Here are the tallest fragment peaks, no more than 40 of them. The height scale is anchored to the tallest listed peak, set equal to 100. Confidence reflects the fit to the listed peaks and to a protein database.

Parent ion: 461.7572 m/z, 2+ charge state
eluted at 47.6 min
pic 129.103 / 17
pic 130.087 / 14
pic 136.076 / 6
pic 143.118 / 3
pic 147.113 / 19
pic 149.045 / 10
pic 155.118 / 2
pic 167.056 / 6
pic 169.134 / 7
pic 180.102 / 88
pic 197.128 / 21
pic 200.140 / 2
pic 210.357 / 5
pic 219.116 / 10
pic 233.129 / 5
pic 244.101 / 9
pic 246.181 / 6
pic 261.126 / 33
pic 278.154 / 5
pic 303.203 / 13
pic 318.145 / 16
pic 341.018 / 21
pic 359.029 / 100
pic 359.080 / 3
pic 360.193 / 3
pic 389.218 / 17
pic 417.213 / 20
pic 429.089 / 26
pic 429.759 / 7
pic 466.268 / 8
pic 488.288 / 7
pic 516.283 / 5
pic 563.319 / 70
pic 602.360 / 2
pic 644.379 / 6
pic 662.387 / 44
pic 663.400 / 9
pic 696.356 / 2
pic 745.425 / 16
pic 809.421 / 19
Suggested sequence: IM[Oxidation]VPYGVK
Reliability: 99%
Monoisotopic mass: 921.4994 Da
Mass error: +0.5 ppm
Matched intensity: 50%
Cleavages seen: 7 of 7
Protein: V-type ATP synthase alpha chain (atpA, Q184E7)
Location: 148-155
Taxon: Clostridioides difficile
Measured neutral mass: 921.500 Da
Residues the ladder does not order: none
Peak annotations:
129.103	y1-18
130.087	y1-17
136.076	immonium Y
147.113	y1
197.128	b2-64
233.129	a2
246.181	y2
261.126	b2
303.203	y3
318.145	PYG internal
360.193	b3
417.213	VPYG internal
429.759	precursor-64^2
466.268	y4
563.319	y5
662.387	y6
745.425	y7-64
809.421	y7

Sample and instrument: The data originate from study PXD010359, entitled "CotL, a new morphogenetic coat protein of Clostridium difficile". Sample source (organism): Clostridioides difficile 630. Sample details: strain: 630; material: spores; extract: total spore proteins, urea 8 M. The proteins had been digested by trypsin. These are HCD spectra acquired on Q Exactive HF.